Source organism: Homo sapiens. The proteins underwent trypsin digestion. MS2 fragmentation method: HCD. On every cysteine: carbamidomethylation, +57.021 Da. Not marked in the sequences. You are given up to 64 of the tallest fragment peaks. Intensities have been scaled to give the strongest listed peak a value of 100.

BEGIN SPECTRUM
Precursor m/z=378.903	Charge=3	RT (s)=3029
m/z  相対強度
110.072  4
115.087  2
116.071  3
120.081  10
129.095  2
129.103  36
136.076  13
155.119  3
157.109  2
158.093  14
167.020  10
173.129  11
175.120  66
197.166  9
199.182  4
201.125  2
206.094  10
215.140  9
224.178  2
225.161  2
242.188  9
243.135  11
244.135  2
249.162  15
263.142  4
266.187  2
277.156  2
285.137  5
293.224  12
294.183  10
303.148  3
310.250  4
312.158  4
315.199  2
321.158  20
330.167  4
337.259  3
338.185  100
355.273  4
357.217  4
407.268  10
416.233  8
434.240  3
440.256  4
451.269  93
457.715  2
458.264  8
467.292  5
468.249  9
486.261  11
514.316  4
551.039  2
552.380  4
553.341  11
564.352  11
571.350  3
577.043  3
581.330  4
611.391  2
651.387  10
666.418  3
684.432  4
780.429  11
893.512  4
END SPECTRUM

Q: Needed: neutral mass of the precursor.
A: 1133.687 Da, calculated as (m/z − 1.00728) × 3.

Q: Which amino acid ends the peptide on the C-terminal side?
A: Arginine, symbol R.

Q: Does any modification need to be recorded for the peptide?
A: No, none to report.

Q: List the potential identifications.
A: IKIESLLYR, 0.95

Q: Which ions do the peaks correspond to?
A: 338.185 is y2, 451.269 is y3, 175.120 is y1, 321.158 is y2-NH3, 249.162 is internal-LY-CO, 158.093 is y1-NH3, 136.076 is Y immonium, 564.352 is y4, 243.135 is internal-IE, 173.129 is internal-SL-CO, 553.341 is b5-H2O, 780.429 is y6, 651.387 is y5, 242.188 is b2, 215.140 is internal-IE-CO, 458.264 is internal-KIES, 467.292 is b4-NH3, 893.512 is y7, 355.273 is b3, 684.432 is b6, 312.158 is internal-IES-H2O, 330.167 is internal-IES, 571.350 is b5, 666.418 is b6-H2O, 337.259 is b3-H2O, 434.240 is y3-NH3, 225.161 is b2-NH3, 224.178 is b2-H2O, 277.156 is internal-LY, 157.109 is y1-H2O, 201.125 is internal-SL

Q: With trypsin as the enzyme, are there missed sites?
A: Yes; the enzyme missed 1, after K2.

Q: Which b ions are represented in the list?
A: b2, b3, b5 and b6.

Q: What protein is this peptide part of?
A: Probable helicase with zinc finger domain (HELZ, P42694), residues 55 to 63.

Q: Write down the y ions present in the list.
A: y1, y2, y3, y4, y5, y6 and y7.